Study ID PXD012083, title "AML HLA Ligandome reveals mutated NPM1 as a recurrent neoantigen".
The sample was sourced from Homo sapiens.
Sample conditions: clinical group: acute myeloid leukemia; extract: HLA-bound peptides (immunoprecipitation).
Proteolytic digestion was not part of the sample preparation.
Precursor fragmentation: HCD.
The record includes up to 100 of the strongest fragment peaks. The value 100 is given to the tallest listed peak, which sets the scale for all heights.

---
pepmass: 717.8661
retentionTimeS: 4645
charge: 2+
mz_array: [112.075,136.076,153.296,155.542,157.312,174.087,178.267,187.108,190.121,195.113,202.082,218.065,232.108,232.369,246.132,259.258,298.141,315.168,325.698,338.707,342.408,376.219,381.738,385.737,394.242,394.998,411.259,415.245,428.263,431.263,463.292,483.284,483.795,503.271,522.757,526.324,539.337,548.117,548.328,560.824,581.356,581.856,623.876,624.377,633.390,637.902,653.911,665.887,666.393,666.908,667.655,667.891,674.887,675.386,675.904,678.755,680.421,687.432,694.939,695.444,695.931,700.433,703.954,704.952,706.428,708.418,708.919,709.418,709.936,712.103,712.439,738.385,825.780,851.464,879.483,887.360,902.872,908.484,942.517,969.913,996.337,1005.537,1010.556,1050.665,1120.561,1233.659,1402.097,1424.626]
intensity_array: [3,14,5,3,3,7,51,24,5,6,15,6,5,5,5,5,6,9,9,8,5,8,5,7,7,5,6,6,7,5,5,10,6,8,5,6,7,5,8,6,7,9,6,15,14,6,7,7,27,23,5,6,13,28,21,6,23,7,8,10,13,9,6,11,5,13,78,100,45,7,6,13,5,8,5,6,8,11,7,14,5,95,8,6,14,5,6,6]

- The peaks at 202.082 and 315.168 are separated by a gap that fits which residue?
  gap=113.086; residue=leucine or isoleucine (L/I); residue mass=113.084

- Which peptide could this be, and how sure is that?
  1. NSLDPGLFVESTR	0.99

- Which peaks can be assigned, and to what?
  738.385 = y6, 851.464 = y7 +L, 908.484 = y8 +G, 1005.537 = y9 +P, 503.271 = y9++, 1120.561 = y10 +D, 1233.659 = y11 +L, 202.082 = b2 +NS, 315.168 = b3 +L, 298.141 = b3-NH3, 174.087 = a2

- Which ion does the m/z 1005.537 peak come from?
  It is y9 at m/z 1005.537: the last 9 residues (PGLFVESTR), charge 1+.

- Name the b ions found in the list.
  b2 and b3.

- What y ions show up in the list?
  y6, y7, y8, y9, y10 and y11.

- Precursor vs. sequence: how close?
  Since the calculated m/z is 717.8648, the error works out to +1.8 ppm.